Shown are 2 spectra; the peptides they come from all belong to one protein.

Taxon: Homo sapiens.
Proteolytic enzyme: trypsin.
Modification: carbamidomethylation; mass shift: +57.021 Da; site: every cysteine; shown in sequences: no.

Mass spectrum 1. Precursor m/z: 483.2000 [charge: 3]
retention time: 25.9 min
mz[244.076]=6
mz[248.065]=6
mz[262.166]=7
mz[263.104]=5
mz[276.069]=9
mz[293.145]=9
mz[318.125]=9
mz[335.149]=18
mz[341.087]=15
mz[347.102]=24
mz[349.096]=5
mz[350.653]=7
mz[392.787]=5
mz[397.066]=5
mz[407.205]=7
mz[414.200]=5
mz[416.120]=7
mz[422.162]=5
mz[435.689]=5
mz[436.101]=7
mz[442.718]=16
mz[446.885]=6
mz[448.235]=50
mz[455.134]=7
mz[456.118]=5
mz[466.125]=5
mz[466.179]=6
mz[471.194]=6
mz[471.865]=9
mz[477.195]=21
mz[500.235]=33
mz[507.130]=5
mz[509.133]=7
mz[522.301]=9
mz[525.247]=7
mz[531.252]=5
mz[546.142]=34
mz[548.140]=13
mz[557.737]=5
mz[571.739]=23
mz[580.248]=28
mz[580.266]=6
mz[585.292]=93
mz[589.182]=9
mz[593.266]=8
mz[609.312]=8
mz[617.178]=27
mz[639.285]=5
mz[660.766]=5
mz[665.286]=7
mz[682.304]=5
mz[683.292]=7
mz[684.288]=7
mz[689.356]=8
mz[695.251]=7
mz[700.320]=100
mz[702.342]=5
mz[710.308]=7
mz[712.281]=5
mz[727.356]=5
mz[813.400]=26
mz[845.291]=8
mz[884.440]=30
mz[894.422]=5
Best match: QCCDAIDHLCR 99%
Identified fragments:
  293.145 y4++
  318.125 y2-NH3
  335.149 y2
  347.102 int. CDA
  407.205 y6++
  442.718 y7++
  448.235 y3
  477.195 p-H2O+++
  500.235 y8++
  507.130 int. CCDA
  546.142 b4-H2O
  571.739 y9-NH3++
  580.248 y9++
  585.292 y4
  617.178 b5-H2O
  682.304 y5-H2O
  683.292 y5-NH3
  700.320 y5
  813.400 y6
  845.291 b7-H2O
  884.440 y7

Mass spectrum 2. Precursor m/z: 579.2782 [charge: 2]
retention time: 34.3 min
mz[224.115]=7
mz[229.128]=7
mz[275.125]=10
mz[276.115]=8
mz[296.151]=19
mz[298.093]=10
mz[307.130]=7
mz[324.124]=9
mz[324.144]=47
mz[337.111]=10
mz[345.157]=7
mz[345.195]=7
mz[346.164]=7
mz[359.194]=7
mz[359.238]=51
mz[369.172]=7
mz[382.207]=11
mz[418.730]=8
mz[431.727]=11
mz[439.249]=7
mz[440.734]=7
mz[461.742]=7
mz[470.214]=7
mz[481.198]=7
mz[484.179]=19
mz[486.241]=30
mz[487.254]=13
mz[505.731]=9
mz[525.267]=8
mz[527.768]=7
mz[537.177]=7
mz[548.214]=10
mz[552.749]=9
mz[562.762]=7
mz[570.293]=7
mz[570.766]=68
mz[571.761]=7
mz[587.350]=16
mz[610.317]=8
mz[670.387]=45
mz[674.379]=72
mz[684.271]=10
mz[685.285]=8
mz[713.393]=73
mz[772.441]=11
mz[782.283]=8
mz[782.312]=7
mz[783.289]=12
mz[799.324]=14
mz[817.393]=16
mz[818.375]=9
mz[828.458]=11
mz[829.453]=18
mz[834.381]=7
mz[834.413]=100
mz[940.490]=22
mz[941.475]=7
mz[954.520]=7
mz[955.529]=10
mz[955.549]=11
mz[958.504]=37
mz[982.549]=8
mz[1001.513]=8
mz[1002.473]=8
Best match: WHCSLDALR 99%
Identified fragments:
  229.128 y4-NH3++
  296.151 a2
  324.144 b2
  359.238 y3
  484.179 b3
  486.241 y8++
  570.766 p-NH3++
  587.350 y5
  674.379 y6
  799.324 b6
  817.393 y7-NH3
  834.413 y7

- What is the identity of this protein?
  DNA-dependent protein kinase catalytic subunit (PRKDC, P78527).